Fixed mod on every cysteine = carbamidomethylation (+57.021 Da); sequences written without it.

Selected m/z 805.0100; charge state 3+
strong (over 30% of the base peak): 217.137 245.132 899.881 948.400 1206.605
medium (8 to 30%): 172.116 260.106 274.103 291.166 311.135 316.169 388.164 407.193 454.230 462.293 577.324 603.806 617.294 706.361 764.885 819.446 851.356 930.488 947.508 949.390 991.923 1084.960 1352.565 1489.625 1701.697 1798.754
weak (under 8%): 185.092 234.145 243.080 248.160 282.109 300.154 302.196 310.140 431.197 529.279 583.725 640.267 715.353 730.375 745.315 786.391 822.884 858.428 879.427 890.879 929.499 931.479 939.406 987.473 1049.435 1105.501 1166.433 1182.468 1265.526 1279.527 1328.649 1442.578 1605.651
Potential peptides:
1. MLADSPPPDHSCCSGALYYGSK | 0.90
Modified residues: only the fixed ones | Molecular formula: C102H153N27O35S3 | Calculated monoisotopic mass: 2412.0185 Da | Precursor mass error: -4.3 ppm | Intensity explained: 59% | Backbone bonds with an ion: 16 of 21 | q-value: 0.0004 | Neutral mass: 2412.008 Da
Ion assignments:
ion	m/z
internal SP	185.092
a2	217.137
y2	234.145
b2	245.132
internal ADS	274.103
y3	291.166
internal LAD	300.154
internal PPD	310.140
b3	316.169
internal PPPD	407.193
b4	431.197
y4	454.230
y5	617.294
y6	730.375
y13^2+	745.315
y15^2+	851.356
y8	858.428
y16-H2O^2+	890.879
y16^2+	899.881
y17-H2O^2+	939.406
y17^2+	948.400
y18^2+	991.923
y19^2+	1049.435
y20^2+	1084.960
y10	1105.501
y11	1265.526
y12	1352.565
y13	1489.625
y15	1701.697
y16	1798.754

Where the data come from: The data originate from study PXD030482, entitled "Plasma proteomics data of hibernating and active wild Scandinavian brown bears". Sample: Ursus arctos arctos. Sample conditions: material: blood plasma (EDTA); extract: 50K MWCO filter permeate. Proteins were cut into peptides with trypsin. MS2 spectra: HCD, acquired on Q Exactive HF.